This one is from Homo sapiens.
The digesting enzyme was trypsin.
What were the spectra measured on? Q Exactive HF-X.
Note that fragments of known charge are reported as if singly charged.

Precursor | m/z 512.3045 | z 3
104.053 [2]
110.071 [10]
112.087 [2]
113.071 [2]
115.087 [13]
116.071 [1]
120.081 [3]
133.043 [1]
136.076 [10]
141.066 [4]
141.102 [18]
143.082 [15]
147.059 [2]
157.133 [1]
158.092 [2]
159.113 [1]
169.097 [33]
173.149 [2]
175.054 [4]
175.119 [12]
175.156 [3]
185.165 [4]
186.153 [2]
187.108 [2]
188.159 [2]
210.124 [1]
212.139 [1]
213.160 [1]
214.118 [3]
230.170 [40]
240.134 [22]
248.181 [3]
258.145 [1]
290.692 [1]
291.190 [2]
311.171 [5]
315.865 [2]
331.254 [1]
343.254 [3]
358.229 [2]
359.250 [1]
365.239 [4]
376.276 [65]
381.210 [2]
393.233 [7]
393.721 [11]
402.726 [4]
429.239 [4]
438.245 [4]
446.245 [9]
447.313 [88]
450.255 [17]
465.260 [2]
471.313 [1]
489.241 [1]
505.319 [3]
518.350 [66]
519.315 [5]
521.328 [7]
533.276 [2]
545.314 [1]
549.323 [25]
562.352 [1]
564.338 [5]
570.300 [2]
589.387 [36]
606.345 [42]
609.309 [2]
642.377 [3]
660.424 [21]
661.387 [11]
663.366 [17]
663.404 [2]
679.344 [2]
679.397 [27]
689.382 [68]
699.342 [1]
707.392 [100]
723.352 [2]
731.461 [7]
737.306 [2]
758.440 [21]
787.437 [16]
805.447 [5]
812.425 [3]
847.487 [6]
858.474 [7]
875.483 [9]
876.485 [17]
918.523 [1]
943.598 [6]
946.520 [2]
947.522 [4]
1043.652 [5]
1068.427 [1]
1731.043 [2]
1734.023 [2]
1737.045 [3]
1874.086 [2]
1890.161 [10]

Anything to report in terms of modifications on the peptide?
Yes. Modification(s): a TMT 6/10/11-plex tag on the N-terminus and a TMT 6/10/11-plex tag on K12.

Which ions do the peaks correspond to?
- b5, 707.392
- y2, 447.313
- b5-H2O, 689.382
- y3, 518.350
- y1, 376.276
- b4, 606.345
- tag ion, 230.170
- y4, 589.387
- PA internal, 169.097
- a5, 679.397
- b3, 549.323
- PAA internal, 240.134
- y5, 660.424
- PA-CO internal, 141.102
- b2, 450.255
- AA internal, 143.082
- AA-CO internal, 115.087
- imm. Y, 136.076
- b7, 875.483
- y6, 731.461
- b1, 393.233
- a3, 521.328
- a7, 847.487
- PAAA internal, 311.171
- a1, 365.239
- GVG internal, 214.118
- b8, 946.520
- a8, 918.523
- y1-NH3, 359.250
- VGT internal, 258.145

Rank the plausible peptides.
(+229.16)-YGVGTPAAAAAK(+229.16)
Probability correct: 99%

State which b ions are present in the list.
b1, b2, b3, b4, b5, b7 and b8.

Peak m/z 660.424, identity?
The identity of the m/z 660.424 peak is y5: the last 5 residues (AAAAK), charge 1+.

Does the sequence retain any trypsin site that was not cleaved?
Missed sites: 0.